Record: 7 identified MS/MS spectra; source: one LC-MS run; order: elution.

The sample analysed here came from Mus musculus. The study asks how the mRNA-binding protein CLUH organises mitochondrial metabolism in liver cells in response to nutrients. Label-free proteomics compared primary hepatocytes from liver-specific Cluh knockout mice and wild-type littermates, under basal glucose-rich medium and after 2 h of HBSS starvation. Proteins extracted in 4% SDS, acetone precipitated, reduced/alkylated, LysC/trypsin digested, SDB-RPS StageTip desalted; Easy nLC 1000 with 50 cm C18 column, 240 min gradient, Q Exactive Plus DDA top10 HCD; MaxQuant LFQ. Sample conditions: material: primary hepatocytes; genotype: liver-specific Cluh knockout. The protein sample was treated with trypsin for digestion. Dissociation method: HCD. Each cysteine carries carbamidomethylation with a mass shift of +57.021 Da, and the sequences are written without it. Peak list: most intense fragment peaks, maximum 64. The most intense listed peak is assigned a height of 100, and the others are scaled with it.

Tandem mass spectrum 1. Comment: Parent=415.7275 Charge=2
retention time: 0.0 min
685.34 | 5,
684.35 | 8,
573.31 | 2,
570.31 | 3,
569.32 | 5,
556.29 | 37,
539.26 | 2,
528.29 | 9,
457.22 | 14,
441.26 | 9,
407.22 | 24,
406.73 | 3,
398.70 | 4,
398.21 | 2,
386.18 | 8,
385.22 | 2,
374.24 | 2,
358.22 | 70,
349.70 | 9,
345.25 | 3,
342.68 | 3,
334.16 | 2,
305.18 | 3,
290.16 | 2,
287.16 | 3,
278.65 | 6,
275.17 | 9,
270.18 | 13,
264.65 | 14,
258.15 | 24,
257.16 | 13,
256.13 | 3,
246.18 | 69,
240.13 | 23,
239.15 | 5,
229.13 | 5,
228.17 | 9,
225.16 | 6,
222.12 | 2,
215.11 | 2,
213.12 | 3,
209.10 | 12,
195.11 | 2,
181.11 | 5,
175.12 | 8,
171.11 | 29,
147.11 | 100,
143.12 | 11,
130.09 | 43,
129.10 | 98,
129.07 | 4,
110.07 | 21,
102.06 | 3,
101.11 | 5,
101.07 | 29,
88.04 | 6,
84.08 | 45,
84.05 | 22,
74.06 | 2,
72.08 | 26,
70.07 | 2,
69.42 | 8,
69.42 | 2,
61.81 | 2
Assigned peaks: 147.11 = y1 +K, 275.17 = y2 +Q, 374.24 = y3 +V, 358.22 = y6^2 +NRA, 386.18 = b3 +DNR, 457.22 = b4 +A, 556.29 = b5 +V, 278.65 = b5^2, 684.35 = b6 +Q, 342.68 = b6^2, 129.10 = y1-18, 130.09 = y1-17, 257.16 = y2-18, 258.15 = y2-17, 349.70 = y6-17^2, 539.26 = b5-17, 334.16 = b6-17^2, 88.04 = a1, 528.29 = a5, 406.73 = prec-18^2, 407.22 = prec-17^2, 143.12 = int(AV-28), 171.11 = int(AV), 441.26 = int(NRAV), 72.08 = imm. V, 84.05 = imm. Q-17, 84.08 = imm. K-17, 101.07 = imm. Q, 101.11 = imm. K
Possible peptides: {"DNRAVQK": "highly likely, 95%"}
Mods: none
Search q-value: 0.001
Species: Mus musculus

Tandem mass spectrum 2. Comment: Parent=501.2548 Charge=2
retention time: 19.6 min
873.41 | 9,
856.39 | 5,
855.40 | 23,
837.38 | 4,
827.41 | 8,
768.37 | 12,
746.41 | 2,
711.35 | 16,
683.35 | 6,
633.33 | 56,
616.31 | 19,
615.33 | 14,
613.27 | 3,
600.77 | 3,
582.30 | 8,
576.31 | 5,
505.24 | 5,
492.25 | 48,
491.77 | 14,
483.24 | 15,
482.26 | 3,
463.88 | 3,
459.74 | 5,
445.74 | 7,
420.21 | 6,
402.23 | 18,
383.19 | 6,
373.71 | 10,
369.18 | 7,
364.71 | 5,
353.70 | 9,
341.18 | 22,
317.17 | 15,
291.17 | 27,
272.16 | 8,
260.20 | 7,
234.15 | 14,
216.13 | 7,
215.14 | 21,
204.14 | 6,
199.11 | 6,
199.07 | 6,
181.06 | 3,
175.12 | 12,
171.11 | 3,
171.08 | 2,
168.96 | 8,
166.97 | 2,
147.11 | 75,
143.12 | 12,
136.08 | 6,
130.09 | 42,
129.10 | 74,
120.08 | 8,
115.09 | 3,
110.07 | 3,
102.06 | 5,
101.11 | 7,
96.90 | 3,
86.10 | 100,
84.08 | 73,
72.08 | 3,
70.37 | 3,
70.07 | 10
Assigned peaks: 147.11 = y1 +K, 234.15 = y2 +S, 291.17 = y3 +G, 420.21 = y4 +E, 576.31 = y5 +R, 633.33 = y6 +G, 317.17 = y6^2, 746.41 = y7 +L, 373.71 = y7^2, 402.23 = y8^2 +G, 445.74 = y9^2 +S, 199.07 = b2 +[-17.0265]-QS, 369.18 = b4 +GL, 582.30 = b6 +GR, 711.35 = b7 +E, 768.37 = b8 +G, 855.40 = b9 +S, 129.10 = y1-18, 130.09 = y1-17, 216.13 = y2-18, 615.33 = y6-18, 616.31 = y6-17, 364.71 = y7-18^2, 181.06 = b2-18, 837.38 = b9-18, 171.08 = a2, 341.18 = a4, 683.35 = a7, 827.41 = a9, 492.25 = prec-18^2, 143.12 = int(GL-28), 171.11 = int(GL), 84.08 = imm. K-17, 86.10 = imm. L/I, 101.11 = imm. K, 102.06 = imm. E
Possible peptides: {"[-17.0265]-QSGLGREGSK": "almost certain, 99%"}
Mods: cyclisation to pyroglutamate on the N-terminus
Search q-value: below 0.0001
Species: Mus musculus

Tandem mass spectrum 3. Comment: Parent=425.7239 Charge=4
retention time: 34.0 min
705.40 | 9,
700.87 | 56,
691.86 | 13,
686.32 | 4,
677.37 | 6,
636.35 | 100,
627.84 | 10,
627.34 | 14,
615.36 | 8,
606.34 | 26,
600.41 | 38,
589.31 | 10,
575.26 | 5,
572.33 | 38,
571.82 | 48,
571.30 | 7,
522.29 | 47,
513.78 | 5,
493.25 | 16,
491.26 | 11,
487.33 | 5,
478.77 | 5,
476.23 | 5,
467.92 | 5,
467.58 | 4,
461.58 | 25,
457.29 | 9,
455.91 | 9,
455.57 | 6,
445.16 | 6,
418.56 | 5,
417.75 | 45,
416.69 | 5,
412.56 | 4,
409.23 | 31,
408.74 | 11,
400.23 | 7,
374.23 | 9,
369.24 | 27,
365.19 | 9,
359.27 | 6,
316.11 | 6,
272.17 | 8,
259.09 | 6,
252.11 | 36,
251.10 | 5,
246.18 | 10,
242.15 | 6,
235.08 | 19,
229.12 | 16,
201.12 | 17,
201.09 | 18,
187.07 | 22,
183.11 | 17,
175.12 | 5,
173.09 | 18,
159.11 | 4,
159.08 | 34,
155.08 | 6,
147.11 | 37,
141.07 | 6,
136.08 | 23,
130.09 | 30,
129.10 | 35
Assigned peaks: 175.12 = y1 +R, 272.17 = y2 +P, 457.29 = y4 +GK, 615.36 = y6 +GT, 478.77 = y9^2 +RGQ, 522.29 = y10^2 +S, 571.82 = y11^2 +V, 636.35 = y12^2 +E, 700.87 = y13^2 +E, 467.58 = y13^3, 491.26 = y14^3 +A, 229.12 = b2 +LD, 513.78 = y10-17^2, 627.34 = y12-18^2, 627.84 = y12-17^2, 691.86 = y13-18^2, 201.12 = a2, 316.11 = int(DAE), 400.23 = int(VSRG), 445.16 = int(DAEE), 467.92 = y13^3+i
Possible peptides: {"LDAEEVSRGQGTGKPR": "almost certain, 99%"}
Mods: none
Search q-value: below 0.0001
Species: Mus musculus
Likely interfering peptide: NHIQLVK, charge 2, m/z 426.26; its peaks: 147.11 = y1, 246.18 = y2, 252.11 = b2, 359.27 = y3, 365.19 = b3, 487.33 = y4, 493.25 = b4, 600.41 = y5, 606.34 = b5, 705.40 = b6

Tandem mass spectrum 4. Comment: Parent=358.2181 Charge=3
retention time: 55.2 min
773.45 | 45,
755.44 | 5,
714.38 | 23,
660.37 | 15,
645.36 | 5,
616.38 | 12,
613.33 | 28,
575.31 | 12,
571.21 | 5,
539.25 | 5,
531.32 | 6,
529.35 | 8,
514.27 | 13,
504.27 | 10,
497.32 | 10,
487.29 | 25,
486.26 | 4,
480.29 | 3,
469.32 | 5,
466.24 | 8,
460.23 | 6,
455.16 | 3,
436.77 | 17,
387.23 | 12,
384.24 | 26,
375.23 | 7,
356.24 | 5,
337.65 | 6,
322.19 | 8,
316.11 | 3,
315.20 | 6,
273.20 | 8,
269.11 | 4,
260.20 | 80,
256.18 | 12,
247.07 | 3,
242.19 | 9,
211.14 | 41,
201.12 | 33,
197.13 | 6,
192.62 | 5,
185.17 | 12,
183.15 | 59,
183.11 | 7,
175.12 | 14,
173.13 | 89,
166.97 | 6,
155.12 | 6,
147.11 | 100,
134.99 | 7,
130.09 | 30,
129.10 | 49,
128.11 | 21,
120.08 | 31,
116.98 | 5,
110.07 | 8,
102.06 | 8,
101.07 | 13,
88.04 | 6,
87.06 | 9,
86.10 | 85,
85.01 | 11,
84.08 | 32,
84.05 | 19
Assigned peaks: 147.11 = y1 +K, 260.20 = y2 +L, 375.23 = y3 +D, 531.32 = y4 +R, 660.37 = y5 +E, 773.45 = y6 +I, 387.23 = y6^2, 436.77 = y7^2 +V, 487.29 = y8^2 +T, 201.12 = b2 +VT, 129.10 = y1-18, 130.09 = y1-17, 242.19 = y2-18, 755.44 = y6-18, 183.11 = b2-18, 173.13 = a2, 514.27 = int(IERD), 84.05 = imm. E-18, 84.08 = imm. K-17, 86.10 = imm. L/I, 88.04 = imm. D, 102.06 = imm. E
Possible peptides: {"VTVIERDLK": "almost certain, 99%"}
Mods: none
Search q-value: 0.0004
Species: Mus musculus

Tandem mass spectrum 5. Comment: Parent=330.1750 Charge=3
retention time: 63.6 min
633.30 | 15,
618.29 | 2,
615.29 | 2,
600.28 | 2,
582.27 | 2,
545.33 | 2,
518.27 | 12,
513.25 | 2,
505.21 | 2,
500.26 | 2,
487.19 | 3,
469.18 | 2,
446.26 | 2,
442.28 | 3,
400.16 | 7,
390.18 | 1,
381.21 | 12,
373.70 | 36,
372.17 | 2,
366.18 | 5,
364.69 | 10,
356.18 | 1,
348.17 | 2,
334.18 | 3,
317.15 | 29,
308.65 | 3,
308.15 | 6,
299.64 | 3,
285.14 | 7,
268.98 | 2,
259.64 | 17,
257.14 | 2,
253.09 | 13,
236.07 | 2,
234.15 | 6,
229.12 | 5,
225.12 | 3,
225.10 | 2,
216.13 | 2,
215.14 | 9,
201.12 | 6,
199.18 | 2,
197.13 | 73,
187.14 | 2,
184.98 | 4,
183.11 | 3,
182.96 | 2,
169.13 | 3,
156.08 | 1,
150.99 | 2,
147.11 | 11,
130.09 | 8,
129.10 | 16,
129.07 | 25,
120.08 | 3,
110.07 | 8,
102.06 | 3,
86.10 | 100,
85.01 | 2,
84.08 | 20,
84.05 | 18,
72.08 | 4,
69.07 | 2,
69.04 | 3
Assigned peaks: 147.11 = y1 +K, 234.15 = y2 +S, 381.21 = y3 +F, 518.27 = y4 +H, 259.64 = y4^2, 633.30 = y5 +D, 317.15 = y5^2, 373.70 = y6^2 +L, 129.10 = y1-18, 130.09 = y1-17, 216.13 = y2-18, 500.26 = y4-18, 615.29 = y5-18, 308.15 = y5-18^2, 364.69 = y6-18^2, 225.12 = b2-18, 102.06 = a1, 215.14 = a2, 201.12 = int(LD-28), 225.10 = int(DH-28), 229.12 = int(LD), 253.09 = int(DH), 257.14 = int(HF-28), 285.14 = int(HF), 366.18 = int(LDH), 372.17 = int(HFS), 400.16 = int(DHF), 487.19 = int(DHFS), 513.25 = int(LDHF), 84.05 = imm. E-18, 84.08 = imm. K-17, 86.10 = imm. L/I, 110.07 = imm. H, 120.08 = imm. F
Possible peptides: {"EILDHFSK": "almost certain, 99%"}
Mods: none
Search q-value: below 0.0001
Species: Mus musculus

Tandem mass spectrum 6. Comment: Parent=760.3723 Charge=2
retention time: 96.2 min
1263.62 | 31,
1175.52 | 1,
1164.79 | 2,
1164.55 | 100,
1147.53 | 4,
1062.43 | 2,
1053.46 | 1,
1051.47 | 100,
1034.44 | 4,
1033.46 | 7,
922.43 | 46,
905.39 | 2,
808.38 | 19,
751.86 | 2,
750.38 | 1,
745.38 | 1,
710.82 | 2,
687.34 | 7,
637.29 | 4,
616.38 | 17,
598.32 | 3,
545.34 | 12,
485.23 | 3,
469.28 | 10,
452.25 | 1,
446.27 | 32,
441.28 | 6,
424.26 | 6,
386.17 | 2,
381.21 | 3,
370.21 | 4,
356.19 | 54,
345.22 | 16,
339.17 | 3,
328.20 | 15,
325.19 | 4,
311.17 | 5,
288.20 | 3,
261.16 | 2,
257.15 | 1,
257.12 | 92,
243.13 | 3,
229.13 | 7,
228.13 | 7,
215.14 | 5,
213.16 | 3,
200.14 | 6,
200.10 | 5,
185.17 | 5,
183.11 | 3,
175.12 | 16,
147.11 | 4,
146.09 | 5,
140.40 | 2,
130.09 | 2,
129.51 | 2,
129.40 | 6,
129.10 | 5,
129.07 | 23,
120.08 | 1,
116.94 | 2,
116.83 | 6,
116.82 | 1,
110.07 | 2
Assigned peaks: 175.12 = y1 +R, 288.20 = y2 +L, 345.22 = y3 +G, 545.34 = y5 +SL, 1263.62 = y13, 257.12 = b3 +QGA, 386.17 = b4 +E, 1062.43 = b12, 1175.52 = b13 +L, 328.20 = y3-17, 441.28 = y4-17, 687.34 = y15-18^2, 229.13 = a3, 1034.44 = a12, 1147.53 = a13, 751.86 = prec-17^2
Possible peptides: {"QGAEAESTGGSSLGLR": "highly likely, 90%"}
Mods: none
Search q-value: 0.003
Species: Mus musculus

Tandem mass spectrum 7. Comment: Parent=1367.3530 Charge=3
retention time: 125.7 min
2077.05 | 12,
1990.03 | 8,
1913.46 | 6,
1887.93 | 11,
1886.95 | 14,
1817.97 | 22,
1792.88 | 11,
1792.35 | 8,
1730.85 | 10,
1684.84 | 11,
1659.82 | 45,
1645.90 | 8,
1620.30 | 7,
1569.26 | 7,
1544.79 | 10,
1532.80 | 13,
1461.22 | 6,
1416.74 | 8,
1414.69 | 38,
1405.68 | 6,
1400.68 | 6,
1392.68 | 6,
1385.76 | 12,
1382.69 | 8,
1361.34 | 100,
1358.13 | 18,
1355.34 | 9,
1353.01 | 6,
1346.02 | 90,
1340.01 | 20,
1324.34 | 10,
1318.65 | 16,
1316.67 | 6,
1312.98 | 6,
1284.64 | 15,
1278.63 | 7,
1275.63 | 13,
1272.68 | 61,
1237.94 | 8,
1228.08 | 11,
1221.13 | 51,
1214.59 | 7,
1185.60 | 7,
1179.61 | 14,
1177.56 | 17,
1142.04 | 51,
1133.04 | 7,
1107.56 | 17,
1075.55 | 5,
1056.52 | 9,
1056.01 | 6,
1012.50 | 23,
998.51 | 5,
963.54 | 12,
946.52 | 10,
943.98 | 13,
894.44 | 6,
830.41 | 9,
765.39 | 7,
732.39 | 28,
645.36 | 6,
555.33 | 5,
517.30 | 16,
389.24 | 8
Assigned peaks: 389.24 = y3 +IEK, 517.30 = y5 +GA, 645.36 = y6 +Q, 732.39 = y7 +S, 946.52 = y9 +TI, 1272.68 = y12 +PTQ, 1385.76 = y13 +L, 1532.80 = y14 +M[+15.9949], 1645.90 = y15 +L, 1817.97 = y17 +AT, 1990.03 = y19 +GD, 2077.05 = y20 +S, 1107.56 = y21^2 +H, 1185.60 = y23^2 +GV, 1221.13 = y24^2 +A, 1278.63 = y25^2 +D, 1392.68 = y27^2 +VE, 1461.22 = y28^2 +H, 1569.26 = y30^2 +SE, 1324.34 = y38^3, 555.33 = b5, 963.54 = b9, 1179.61 = b11 +SE, 1316.67 = b12 +H, 1544.79 = b14 +VE, 1659.82 = b15 +D, 830.41 = b15^2, 1730.85 = b16 +A, 894.44 = b17^2 +G, 1886.95 = b18 +V, 943.98 = b18^2, 1012.50 = b19^2 +H, 1056.01 = b20^2 +S, 1142.04 = b22^2 +GD, 1177.56 = b23^2 +A, 1228.08 = b24^2 +T, 1284.64 = b25^2 +L, 1358.13 = b26^2 +M[+15.9949], 1414.69 = b27^2 +L, 1684.84 = b32^2, 1792.35 = b34^2 +SQ, 1133.04 = b22-18^2, 1275.63 = b25-18^2, 1405.68 = b27-18^2, 1346.02 = prec-64^3, 1361.34 = prec-18^3, 1056.52 = b20^2+i
Possible peptides: {"EGRVISHAISEHVEDAGVHSGDATLM[+15.9949]LPTQTISQGAIEK": "almost certain, 98%"}
Mods: oxidation on M26
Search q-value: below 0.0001
Species: Mus musculus